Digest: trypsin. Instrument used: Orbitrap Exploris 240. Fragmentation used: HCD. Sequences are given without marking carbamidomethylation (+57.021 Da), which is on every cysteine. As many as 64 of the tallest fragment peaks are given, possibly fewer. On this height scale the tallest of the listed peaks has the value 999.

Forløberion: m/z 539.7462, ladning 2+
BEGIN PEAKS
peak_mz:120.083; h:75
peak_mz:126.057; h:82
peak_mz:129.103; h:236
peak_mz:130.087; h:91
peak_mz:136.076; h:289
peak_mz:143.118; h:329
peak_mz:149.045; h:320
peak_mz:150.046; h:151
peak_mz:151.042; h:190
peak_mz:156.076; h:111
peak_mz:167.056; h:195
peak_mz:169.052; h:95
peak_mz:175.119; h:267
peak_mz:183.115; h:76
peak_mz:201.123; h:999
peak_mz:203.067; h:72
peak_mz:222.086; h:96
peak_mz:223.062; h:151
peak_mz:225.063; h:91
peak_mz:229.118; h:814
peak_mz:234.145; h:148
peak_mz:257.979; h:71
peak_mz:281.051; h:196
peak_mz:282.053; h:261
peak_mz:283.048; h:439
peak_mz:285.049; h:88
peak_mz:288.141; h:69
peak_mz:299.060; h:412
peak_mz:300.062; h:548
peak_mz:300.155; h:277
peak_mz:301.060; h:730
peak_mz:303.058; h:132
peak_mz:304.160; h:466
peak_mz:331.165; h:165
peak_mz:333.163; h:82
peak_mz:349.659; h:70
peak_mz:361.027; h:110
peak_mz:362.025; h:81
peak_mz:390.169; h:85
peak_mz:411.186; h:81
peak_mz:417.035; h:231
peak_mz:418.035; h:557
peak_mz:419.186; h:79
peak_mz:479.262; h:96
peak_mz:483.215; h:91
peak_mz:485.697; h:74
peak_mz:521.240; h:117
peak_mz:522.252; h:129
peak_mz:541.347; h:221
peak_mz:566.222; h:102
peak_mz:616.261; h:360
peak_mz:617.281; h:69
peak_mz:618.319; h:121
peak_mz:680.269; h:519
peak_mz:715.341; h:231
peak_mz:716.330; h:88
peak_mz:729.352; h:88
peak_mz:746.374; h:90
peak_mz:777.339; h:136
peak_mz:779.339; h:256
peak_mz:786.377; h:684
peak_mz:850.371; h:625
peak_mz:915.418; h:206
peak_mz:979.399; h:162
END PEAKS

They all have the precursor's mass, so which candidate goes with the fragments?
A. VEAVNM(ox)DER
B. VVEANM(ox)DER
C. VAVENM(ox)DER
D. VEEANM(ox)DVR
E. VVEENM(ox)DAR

A; VEAVNM(ox)DER.

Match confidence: very strong
Assigned peaks: y1 at 175.12, y2 at 304.16, y3 at 419.19, y4 at 566.22, y5 at 680.27, y6 at 779.34, y6++ at 390.17, y7 at 850.37, y8 at 979.40, b2 at 229.12, b3 at 300.16, y7-CH4SO at 786.38, y8-CH4SO at 915.42, a2 at 201.12